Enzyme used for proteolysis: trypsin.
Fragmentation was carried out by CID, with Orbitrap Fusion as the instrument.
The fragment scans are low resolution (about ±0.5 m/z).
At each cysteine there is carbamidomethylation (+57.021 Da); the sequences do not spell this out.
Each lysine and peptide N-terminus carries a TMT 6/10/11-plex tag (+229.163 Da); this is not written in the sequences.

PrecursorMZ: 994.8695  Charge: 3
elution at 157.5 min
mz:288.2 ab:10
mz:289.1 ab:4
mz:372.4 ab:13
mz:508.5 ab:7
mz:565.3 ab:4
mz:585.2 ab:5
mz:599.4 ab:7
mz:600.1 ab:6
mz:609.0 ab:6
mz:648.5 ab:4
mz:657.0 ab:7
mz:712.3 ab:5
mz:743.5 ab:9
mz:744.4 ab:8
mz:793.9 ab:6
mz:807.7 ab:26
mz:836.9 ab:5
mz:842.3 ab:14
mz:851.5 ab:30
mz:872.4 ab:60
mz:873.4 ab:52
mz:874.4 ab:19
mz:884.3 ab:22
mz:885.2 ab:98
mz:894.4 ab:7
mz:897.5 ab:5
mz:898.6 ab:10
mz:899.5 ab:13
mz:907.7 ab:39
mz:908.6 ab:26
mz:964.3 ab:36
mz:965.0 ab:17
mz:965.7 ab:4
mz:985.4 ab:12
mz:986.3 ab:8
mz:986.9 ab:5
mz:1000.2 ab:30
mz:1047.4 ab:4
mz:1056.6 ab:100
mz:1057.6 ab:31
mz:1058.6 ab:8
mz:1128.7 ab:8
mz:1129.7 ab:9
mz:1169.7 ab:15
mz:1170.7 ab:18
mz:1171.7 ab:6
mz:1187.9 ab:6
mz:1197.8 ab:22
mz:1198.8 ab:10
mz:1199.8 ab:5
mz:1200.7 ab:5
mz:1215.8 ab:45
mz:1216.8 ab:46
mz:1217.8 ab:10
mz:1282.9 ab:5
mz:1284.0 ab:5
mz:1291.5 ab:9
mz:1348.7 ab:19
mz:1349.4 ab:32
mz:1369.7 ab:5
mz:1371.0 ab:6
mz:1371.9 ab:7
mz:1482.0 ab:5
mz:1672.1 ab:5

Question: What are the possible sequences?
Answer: LREDGSQLSPPGFSIIALPWADDIR (confidence 99%)

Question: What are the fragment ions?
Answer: 288.2 is y2, 372.4 is b4²⁺, 508.5 is b7²⁺, 657.0 is b10²⁺, 743.5 is b4, 807.7 is b13²⁺, 842.3 is b14-H2O²⁺, 872.4 is y7, 884.3 is y16²⁺, 898.6 is b15-H2O²⁺, 907.7 is b15²⁺, 964.3 is b16²⁺, 985.4 is y8, 986.3 is y8 M+1, 1047.4 is b18-H2O²⁺, 1056.6 is y9, 1057.6 is y9 M+1, 1128.7 is b8, 1169.7 is y10, 1197.8 is b20²⁺, 1215.8 is b9, 1282.9 is y11, 1348.7 is b23²⁺, 1369.7 is y12

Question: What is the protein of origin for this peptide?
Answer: X-ray repair cross-complementing protein 5 (PAPYR_2269, A0ABQ8UV38), residues 481 to 505.

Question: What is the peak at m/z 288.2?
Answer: mz=288.2; ion=y2; description=the last 2 residues (IR), charge 1+

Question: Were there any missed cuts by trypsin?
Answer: 1 altogether: after R2.

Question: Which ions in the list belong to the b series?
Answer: b4, b7, b8, b9, b10, b13, b15, b16, b20 and b23.